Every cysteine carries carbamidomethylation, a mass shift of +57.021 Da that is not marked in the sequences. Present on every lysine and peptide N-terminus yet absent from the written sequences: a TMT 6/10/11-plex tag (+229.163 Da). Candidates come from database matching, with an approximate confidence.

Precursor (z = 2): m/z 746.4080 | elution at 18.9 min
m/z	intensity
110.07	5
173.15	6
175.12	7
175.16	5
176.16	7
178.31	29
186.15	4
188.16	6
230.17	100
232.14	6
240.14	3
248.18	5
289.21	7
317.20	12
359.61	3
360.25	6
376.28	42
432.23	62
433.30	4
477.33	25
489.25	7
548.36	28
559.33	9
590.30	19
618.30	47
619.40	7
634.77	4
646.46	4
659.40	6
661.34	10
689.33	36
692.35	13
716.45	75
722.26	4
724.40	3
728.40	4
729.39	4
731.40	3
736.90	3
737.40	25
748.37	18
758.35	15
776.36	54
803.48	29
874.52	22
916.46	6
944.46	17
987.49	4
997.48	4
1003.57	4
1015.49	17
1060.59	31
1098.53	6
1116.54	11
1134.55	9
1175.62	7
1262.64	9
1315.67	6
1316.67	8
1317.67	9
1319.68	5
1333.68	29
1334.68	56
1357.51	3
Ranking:
* SDGEASPAATK (0.99)
Mods: only the fixed ones
Molecular formula: C57[13C]8H108N14[15N]2O23
Calculated monoisotopic mass: 1490.7982 Da
Error: +2.2 ppm
Share of listed intensity explained: 72%
Observed mass: 1490.801 Da
Fragment annotation:
ion	m/z
y1	376.28
y2	477.33
y3	548.36
y4	619.40
y5	716.45
y6	803.48
y7	874.52
y8	1003.57
y9	1060.59
y10	1175.62
b1	317.20
b2	432.23
b3	489.25
b4	618.30
b5	689.33
b6	776.36
b8	944.46
b9	1015.49
b10	1116.54
b6-H2O	758.35
b9-H2O	997.48
b10-H2O	1098.53
a1	289.21
a4	590.30
a5	661.34
a6	748.37
a8	916.46
a9	987.49
prec-H2O++	737.40
internal-PAA	240.14
cleaved tag	230.17

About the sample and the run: Material from Arabidopsis thaliana was analysed. Digestion protease: trypsin. The mass spectrometer used was Orbitrap Fusion Lumos, with HCD as the fragmentation method.